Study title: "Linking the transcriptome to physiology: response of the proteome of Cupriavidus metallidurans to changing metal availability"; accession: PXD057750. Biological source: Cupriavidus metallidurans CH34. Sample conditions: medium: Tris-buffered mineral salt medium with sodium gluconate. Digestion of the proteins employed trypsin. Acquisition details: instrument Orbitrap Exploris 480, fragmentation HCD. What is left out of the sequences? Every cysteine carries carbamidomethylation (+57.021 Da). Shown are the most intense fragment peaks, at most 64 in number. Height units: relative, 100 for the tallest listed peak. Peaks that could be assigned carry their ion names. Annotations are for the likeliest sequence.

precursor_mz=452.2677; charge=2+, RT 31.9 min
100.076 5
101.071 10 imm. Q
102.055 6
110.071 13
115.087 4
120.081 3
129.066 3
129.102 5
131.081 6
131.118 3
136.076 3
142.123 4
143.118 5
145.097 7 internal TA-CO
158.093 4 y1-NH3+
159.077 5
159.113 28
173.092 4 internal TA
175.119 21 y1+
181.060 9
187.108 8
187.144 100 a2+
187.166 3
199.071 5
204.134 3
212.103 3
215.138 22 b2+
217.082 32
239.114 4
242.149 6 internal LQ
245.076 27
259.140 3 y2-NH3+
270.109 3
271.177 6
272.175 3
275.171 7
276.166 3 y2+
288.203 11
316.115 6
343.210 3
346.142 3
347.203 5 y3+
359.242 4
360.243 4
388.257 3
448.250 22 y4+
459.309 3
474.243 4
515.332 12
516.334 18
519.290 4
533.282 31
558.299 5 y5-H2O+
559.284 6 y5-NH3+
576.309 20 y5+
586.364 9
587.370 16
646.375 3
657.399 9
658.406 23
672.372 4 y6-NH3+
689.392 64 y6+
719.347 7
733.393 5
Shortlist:
1) TILQTATR 0.99
Mods: none; Formula: C38H70N12O13; Calculated mass: 902.5185 Da; Bond coverage: 6 of 7; Protein's organism: Cupriavidus metallidurans
Probable second peptide in the scan: DQAAGVALR (2+, m/z 450.75): y2+ = 288.203, y3+ = 359.242, y5+ = 515.332, y6+ = 586.364, y7+ = 657.399